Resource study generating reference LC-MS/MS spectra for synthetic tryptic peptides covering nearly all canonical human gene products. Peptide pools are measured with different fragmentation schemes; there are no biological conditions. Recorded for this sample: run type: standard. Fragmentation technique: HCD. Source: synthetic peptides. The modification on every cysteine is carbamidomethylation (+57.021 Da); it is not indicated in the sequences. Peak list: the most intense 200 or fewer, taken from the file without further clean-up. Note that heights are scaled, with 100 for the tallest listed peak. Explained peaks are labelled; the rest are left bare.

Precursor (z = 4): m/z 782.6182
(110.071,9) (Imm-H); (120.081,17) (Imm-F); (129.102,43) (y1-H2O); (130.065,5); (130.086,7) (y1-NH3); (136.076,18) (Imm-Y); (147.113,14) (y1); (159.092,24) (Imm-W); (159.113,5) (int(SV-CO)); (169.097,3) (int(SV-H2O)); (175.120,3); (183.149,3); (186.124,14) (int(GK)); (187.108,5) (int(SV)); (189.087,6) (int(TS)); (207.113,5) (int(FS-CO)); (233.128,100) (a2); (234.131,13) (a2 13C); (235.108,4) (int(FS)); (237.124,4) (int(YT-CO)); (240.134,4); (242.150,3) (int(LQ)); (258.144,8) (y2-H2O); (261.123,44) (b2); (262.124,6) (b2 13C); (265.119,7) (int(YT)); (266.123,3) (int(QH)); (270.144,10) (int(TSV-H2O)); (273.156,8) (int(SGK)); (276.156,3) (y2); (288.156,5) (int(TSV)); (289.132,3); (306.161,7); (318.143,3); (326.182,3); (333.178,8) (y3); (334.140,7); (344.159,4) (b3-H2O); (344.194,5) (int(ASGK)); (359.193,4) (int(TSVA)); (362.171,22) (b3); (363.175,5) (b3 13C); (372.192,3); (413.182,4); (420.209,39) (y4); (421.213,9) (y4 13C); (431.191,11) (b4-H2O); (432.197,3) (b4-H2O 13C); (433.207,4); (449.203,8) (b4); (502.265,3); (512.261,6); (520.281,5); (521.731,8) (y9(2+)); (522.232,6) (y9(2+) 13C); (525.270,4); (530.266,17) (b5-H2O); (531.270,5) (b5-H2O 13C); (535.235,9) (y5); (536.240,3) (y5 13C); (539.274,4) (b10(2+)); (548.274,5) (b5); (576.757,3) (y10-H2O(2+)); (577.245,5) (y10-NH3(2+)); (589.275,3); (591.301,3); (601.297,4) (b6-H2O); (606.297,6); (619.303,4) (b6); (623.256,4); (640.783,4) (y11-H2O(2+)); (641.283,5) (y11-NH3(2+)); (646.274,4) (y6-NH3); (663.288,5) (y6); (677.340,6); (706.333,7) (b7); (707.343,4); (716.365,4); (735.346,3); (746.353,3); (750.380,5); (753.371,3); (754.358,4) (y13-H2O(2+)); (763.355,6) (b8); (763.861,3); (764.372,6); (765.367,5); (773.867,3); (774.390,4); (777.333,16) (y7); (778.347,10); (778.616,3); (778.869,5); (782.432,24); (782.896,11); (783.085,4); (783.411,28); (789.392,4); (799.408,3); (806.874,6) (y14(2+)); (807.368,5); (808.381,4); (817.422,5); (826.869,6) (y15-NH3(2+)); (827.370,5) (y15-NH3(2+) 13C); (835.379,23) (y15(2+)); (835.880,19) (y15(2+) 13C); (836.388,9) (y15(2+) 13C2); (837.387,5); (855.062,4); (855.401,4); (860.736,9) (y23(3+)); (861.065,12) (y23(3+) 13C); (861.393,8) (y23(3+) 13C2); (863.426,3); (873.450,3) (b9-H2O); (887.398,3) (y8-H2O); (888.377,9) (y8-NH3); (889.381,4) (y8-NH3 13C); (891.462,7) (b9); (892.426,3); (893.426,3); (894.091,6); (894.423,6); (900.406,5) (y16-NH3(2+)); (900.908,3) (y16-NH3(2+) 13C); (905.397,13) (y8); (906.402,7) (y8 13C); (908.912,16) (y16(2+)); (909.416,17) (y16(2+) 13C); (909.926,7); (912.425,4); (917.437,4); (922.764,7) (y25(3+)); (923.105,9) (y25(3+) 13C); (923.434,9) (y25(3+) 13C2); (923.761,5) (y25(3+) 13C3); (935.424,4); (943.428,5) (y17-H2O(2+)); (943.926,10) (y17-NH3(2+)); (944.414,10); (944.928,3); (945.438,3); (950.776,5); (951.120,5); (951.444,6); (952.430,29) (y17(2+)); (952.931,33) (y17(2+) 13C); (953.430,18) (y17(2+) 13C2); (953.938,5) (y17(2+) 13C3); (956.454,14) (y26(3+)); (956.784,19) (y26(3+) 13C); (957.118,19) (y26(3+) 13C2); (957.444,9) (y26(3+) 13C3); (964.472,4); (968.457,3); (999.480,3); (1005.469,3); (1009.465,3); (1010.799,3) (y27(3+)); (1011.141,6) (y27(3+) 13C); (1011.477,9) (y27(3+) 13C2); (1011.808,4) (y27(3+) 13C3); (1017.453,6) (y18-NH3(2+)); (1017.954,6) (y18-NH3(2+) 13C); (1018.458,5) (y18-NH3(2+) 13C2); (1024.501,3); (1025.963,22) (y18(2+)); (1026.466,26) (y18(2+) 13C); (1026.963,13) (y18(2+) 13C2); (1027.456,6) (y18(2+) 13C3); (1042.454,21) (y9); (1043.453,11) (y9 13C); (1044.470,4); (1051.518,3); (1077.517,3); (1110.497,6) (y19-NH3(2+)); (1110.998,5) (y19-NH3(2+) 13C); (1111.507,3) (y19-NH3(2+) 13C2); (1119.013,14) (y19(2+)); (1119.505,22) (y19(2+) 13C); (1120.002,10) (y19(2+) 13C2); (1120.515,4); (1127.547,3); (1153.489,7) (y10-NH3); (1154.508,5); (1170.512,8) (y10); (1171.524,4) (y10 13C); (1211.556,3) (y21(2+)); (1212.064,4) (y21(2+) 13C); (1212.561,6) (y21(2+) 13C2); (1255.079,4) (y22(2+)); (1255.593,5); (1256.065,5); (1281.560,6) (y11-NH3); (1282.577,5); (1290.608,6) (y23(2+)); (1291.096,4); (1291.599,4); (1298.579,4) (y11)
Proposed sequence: PYTSVASGKWFSFGSNLQQHQNQDSGEK - 0.99
Error: +0.2 ppm
Neutral mass: 3126.444 Da